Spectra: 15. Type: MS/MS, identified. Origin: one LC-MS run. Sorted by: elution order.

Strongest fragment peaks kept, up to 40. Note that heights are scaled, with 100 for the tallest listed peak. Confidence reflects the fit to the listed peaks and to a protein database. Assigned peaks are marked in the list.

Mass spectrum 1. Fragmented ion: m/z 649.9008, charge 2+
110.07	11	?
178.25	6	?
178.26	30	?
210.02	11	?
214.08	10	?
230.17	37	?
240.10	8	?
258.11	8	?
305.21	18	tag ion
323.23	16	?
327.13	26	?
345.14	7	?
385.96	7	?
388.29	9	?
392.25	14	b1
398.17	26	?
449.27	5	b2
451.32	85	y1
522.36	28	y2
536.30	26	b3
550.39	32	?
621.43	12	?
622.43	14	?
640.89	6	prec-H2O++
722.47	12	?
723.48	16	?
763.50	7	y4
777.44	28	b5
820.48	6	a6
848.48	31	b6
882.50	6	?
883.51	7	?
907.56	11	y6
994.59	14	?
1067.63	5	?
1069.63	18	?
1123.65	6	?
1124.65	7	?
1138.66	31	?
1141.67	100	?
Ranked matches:
#1 [+304.2071]-SGSIQAK[+304.2071]: 98%
Modifications: a TMTpro tag on the N-terminus and a TMTpro tag on K7 | Error: +1.5 ppm | Bonds covered: 5 of 6

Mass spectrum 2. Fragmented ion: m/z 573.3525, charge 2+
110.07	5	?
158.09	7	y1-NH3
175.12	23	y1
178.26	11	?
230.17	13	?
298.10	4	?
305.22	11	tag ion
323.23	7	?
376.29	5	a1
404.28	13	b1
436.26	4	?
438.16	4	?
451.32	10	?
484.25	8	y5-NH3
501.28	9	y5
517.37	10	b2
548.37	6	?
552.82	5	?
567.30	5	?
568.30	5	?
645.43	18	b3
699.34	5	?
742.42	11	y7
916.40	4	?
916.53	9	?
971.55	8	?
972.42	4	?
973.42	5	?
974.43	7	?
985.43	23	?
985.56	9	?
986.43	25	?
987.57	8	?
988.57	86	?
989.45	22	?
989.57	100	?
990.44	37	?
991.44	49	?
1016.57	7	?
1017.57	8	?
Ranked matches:
#1 [+304.2071]-VLQPSAAR: 98%
Modifications: a TMTpro tag on the N-terminus | Error: +1.4 ppm | Bonds covered: 4 of 7

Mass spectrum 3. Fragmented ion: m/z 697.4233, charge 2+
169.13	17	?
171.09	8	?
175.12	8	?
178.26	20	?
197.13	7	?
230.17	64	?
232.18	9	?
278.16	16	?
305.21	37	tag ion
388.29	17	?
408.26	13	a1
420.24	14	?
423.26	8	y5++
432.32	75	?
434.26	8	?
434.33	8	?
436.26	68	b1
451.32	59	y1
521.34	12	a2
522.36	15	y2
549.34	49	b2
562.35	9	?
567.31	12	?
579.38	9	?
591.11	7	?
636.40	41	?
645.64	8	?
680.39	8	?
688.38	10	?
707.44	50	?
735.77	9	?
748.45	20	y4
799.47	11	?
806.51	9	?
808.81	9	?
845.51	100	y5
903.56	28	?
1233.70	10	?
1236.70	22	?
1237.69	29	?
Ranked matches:
#1 [+304.2071]-MIPPEAK[+304.2071]: 99%
Modifications: a TMTpro tag on the N-terminus and a TMTpro tag on K7 | Error: +1.8 ppm | Bonds covered: 5 of 6

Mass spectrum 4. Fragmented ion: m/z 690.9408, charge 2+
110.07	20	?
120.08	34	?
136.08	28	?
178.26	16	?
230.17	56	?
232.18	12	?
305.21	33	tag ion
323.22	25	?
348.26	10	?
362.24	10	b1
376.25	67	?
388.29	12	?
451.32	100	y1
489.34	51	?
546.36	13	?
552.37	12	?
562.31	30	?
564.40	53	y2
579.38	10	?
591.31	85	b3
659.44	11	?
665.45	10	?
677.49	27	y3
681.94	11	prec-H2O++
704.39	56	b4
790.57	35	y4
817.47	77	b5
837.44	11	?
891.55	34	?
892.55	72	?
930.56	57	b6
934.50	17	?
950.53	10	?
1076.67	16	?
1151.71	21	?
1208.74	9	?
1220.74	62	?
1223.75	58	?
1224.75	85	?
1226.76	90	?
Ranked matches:
#1 [+304.2071]-GNDLLLK[+304.2071]: 99%
Modifications: a TMTpro tag on the N-terminus and a TMTpro tag on K7 | Error: +2.7 ppm | Bonds covered: 5 of 6

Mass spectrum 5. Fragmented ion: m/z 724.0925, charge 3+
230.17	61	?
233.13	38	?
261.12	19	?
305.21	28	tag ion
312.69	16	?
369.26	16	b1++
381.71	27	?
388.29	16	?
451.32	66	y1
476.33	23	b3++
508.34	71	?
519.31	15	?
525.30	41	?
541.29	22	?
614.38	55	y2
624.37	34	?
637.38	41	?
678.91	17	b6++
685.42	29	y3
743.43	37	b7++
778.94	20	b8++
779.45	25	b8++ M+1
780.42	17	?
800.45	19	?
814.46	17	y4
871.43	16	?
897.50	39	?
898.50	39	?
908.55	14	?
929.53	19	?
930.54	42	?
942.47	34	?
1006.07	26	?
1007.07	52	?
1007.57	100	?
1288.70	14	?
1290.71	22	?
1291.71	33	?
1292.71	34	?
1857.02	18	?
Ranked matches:
#1 [+304.2071]-K[+304.2071]LTFEEEAYK[+304.2071]: 99%
Modifications: a TMTpro tag on the N-terminus, a TMTpro tag on K1 and a TMTpro tag on K10 | Error: +2.5 ppm | Bonds covered: 6 of 9
Looks chimeric with: [+304.2071]-GYVSC[+57.0215]ALGC[+57.0215]PYEGK[+304.2071] (3+), giving y2 = 508.34; b2 = 525.30; b3 = 624.37; y3 = 637.38; y4 = 800.45; b5 = 871.43; y5 = 897.50; b6 = 942.47

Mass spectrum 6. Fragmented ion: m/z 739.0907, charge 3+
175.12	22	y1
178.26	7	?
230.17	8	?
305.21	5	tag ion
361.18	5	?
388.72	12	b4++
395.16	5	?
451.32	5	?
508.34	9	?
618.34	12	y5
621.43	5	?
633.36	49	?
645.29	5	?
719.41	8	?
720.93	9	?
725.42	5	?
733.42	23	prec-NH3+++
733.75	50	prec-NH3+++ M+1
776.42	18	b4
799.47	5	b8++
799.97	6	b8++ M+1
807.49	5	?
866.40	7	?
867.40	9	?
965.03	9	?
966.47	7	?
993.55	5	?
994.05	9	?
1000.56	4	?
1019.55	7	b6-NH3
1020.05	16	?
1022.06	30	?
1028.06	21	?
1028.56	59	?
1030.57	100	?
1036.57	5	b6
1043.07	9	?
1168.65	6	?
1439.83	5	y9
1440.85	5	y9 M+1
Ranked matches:
#1 [+304.2071]-AREDFIK[+304.2071]EAMQIR: 90%
Modifications: a TMTpro tag on the N-terminus and a TMTpro tag on K7 | Error: +2.8 ppm | Bonds covered: 4 of 12

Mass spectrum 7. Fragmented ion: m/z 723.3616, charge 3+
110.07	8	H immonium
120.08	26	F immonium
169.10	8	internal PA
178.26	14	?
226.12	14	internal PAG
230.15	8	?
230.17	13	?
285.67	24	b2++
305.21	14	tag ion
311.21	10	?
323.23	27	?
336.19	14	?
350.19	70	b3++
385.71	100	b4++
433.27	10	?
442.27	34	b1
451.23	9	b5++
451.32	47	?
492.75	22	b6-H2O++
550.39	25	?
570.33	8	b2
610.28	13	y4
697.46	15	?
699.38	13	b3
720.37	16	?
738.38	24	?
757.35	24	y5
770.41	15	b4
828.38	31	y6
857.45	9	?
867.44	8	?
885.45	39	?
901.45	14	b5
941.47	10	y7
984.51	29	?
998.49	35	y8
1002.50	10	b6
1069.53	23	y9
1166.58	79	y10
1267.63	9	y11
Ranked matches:
#1 [+304.2071]-HQEAMTPAGLAFFQC[+57.0215]R: 99%
Modifications: a TMTpro tag on the N-terminus and carbamidomethylation on C15 | Error: +0.1 ppm | Bonds covered: 12 of 15

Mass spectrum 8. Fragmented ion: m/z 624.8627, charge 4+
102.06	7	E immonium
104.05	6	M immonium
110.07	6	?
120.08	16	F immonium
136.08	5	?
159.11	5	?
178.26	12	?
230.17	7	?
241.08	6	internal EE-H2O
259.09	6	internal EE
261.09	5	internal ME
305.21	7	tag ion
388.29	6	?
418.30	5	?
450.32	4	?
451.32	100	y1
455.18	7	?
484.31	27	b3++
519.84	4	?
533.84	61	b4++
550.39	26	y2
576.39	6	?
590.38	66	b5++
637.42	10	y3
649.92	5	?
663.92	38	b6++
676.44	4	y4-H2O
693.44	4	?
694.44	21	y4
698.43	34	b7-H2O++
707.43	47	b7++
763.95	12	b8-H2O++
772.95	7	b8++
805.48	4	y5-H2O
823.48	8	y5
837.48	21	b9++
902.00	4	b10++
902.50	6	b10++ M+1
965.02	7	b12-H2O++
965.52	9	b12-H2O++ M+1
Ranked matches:
#1 [+304.2071]-TK[+304.2071]EVIFSMEEGSVK[+304.2071]: 99%
Modifications: a TMTpro tag on the N-terminus, a TMTpro tag on K2 and a TMTpro tag on K14 | Error: +3.6 ppm | Bonds covered: 11 of 13

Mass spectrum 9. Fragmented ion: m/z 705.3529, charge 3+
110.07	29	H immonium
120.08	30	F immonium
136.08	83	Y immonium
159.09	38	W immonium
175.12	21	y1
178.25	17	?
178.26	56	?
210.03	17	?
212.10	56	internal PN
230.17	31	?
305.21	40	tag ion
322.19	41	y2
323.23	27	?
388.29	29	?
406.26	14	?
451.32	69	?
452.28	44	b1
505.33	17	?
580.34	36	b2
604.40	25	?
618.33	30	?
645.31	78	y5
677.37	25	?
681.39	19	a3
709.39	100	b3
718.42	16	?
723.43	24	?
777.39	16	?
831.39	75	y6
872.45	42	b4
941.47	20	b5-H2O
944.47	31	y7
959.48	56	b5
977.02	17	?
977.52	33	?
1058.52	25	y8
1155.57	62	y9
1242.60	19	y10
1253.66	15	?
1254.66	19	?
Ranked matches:
#1 [+304.2071]-FQEYSPNLWGHEFR: 99%
Modifications: a TMTpro tag on the N-terminus | Error: +1.3 ppm | Bonds covered: 11 of 13

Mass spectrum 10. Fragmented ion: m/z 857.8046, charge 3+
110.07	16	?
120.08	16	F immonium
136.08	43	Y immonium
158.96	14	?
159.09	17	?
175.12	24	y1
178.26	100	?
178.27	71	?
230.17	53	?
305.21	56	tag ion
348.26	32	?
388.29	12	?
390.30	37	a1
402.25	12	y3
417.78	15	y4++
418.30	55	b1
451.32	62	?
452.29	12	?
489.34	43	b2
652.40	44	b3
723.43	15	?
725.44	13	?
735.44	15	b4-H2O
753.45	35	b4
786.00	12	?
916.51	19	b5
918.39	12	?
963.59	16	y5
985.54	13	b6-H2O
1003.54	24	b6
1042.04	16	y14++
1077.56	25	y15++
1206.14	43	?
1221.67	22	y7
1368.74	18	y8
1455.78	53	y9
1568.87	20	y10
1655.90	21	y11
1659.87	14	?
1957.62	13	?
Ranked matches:
#1 [+304.2071]-IAYTYSISFEEEK[+304.2071]NIR: 99%
Modifications: a TMTpro tag on the N-terminus and a TMTpro tag on K13 | Error: +1.6 ppm | Bonds covered: 13 of 15

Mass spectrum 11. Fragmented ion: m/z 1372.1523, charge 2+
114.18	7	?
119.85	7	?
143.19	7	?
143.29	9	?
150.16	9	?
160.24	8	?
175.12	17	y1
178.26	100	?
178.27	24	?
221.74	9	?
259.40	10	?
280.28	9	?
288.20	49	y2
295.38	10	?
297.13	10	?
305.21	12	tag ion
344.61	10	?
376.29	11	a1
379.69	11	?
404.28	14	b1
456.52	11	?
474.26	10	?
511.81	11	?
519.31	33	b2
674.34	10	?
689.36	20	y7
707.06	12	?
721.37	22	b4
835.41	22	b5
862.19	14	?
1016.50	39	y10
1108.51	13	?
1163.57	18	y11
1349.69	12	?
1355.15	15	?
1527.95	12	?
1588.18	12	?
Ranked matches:
#1 [+304.2071]-VDSDNLC[+57.0215]TEEIFPTEGAGTDLR: 90%
Modifications: a TMTpro tag on the N-terminus and carbamidomethylation on C7 | Error: -2.9 ppm | Bonds covered: 9 of 21

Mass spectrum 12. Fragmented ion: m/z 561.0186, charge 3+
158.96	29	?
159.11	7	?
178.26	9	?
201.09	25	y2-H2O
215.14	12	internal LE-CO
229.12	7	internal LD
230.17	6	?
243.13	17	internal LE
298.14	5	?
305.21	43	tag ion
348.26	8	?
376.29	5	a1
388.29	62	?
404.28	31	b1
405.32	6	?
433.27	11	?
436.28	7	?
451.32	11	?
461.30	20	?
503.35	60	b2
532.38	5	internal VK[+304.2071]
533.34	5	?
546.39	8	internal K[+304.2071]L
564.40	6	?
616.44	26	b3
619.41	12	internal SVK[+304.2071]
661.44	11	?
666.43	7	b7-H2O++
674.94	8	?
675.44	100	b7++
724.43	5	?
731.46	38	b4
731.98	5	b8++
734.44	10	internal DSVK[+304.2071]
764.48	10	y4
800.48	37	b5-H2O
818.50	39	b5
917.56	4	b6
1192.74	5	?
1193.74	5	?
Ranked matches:
#1 [+304.2071]-VVLDSVK[+304.2071]LEA: 99%
Modifications: a TMTpro tag on the N-terminus and a TMTpro tag on K7 | Error: +1.2 ppm | Bonds covered: 8 of 9

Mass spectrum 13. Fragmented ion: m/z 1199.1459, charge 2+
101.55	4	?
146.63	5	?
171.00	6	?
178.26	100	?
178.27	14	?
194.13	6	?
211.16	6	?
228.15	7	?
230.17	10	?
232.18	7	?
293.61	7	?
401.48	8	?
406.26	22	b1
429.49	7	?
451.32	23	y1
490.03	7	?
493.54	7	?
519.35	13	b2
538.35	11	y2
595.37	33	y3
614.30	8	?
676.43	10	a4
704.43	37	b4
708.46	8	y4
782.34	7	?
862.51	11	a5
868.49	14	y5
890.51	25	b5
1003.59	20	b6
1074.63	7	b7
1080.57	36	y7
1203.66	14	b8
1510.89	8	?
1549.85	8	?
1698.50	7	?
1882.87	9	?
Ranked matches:
#1 [+304.2071]-TLGQWIAENPDC[+57.0215]LGSK[+304.2071]: 99%
Modifications: a TMTpro tag on the N-terminus, carbamidomethylation on C12 and a TMTpro tag on K16 | Error: +4.9 ppm | Bonds covered: 13 of 15

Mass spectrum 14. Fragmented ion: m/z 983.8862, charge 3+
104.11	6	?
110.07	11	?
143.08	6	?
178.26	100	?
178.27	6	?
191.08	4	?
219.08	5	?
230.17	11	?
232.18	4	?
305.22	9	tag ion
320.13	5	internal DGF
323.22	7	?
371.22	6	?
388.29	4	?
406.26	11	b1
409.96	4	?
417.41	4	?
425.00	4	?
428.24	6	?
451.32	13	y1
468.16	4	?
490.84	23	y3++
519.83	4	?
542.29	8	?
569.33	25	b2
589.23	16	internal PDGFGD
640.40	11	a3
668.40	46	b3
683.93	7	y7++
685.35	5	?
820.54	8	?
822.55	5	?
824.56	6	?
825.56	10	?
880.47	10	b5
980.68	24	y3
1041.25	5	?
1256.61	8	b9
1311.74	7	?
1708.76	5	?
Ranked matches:
#1 [+304.2071]-TYVPDGFGDIVDALSDPK[+304.2071]K[+304.2071]: 90%
Modifications: a TMTpro tag on the N-terminus, a TMTpro tag on K18 and a TMTpro tag on K19 | Error: +1.7 ppm | Bonds covered: 8 of 18

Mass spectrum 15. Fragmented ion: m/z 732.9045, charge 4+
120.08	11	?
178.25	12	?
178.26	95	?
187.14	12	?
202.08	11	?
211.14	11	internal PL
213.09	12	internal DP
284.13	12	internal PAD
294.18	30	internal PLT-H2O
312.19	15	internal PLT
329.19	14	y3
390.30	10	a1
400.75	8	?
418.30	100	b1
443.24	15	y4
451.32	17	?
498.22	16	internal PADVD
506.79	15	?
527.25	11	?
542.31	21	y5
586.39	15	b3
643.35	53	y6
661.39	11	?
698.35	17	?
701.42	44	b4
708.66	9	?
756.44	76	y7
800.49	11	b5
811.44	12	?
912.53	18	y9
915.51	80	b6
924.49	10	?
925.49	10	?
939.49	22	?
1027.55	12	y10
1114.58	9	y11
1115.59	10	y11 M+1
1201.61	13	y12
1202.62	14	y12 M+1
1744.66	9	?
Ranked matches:
#1 [+304.2071]-IPADVDPLTITSSLSSDGVLTVNGPR: 99%
Modifications: a TMTpro tag on the N-terminus | Error: +3.8 ppm | Bonds covered: 14 of 25

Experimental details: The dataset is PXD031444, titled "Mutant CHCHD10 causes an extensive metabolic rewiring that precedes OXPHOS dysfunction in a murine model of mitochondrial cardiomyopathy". Source organism: Mus musculus. Conditions of this sample: material: heart. Digestion was done with trypsin. Measured on Orbitrap Fusion Lumos (HCD).